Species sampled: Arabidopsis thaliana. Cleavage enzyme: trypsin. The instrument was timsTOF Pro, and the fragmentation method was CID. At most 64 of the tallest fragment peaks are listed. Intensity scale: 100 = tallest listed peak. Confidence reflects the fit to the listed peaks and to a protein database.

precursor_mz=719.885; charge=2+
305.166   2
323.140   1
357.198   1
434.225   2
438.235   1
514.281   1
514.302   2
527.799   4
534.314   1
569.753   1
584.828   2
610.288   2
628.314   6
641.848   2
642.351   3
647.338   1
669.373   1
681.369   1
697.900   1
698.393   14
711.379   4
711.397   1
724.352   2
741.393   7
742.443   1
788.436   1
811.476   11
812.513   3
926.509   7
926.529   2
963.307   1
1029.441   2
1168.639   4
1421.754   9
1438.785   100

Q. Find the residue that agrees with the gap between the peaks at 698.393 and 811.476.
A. The two peaks differ by 113.083; this matches leucine or isoleucine (L/I), residue mass 113.084.

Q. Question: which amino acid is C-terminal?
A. R (arginine).

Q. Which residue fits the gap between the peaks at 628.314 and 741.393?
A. Gap 113.079: leucine or isoleucine (L/I), residue mass 113.084.

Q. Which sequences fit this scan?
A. (cam)-VNNKDLPSPIER [0.85]; alternatively none of these [0.15]

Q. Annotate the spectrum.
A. 357.198 is a3; 514.302 is y4; 527.799 is y9^2; 584.828 is y10^2; 610.288 is b5-H2O; 628.314 is b5; 641.848 is y11^2; 681.369 is y6-NH3; 698.393 is y6; 711.379 is precursor-NH3^2; 724.352 is b6-NH3; 741.393 is b6; 811.476 is y7; 926.509 is y8; 1168.639 is y10; 1438.785 is precursor